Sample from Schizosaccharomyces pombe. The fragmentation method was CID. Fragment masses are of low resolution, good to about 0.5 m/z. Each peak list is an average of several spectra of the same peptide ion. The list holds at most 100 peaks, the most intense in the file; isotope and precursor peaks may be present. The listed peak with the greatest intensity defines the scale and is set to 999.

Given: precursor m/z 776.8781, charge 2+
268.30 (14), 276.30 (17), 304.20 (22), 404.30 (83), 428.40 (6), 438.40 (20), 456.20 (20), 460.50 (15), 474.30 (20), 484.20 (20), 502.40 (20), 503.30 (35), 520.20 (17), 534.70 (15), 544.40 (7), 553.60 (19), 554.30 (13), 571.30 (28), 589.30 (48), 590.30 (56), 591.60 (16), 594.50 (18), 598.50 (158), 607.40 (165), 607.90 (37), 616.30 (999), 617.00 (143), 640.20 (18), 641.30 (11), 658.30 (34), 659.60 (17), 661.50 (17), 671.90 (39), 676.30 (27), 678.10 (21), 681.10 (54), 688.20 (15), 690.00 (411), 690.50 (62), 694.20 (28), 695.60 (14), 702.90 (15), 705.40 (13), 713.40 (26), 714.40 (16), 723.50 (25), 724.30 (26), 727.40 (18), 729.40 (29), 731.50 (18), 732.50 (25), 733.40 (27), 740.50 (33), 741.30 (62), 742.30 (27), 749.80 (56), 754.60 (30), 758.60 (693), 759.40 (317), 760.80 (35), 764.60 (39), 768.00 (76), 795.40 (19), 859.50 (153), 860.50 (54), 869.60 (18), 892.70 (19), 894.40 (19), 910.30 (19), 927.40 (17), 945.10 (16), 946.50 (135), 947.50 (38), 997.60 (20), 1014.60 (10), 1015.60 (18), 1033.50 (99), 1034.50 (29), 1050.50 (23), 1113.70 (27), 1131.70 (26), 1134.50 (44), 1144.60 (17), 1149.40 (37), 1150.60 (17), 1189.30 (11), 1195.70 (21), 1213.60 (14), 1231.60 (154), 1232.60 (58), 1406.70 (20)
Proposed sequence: SSFPTSSTPASVGAEK, confident, 99%
Modifications: none
Formula: C66H105N17O26
Protein: Nucleoporin nup61 (nup61, Q9USL4)
Protein positions: 382-397
Organism: Schizosaccharomyces pombe
What each peak is:
404.30: y4
503.30: y5 +V
590.30: y6 +S
758.60: y8 +PA
859.50: y9 +T
946.50: y10 +S
1033.50: y11 +S
1134.50: y12 +T
1231.60: y13 +P
616.30: y13²⁺
690.00: y14²⁺ +F
733.40: y15²⁺ +S
694.20: b7
1050.50: b11
1406.70: b15
740.50: y8-H2O
741.30: y8-NH3
304.20: b3-H2O
589.30: b6-H2O
676.30: b7-H2O
607.40: b6 or y13-H2O²⁺
768.00: parent-H2O²⁺
742.30: y8-NH3 13C
759.40: y8 13C
860.50: y9 13C
947.50: y10 13C
1034.50: y11 13C
1232.60: y13 13C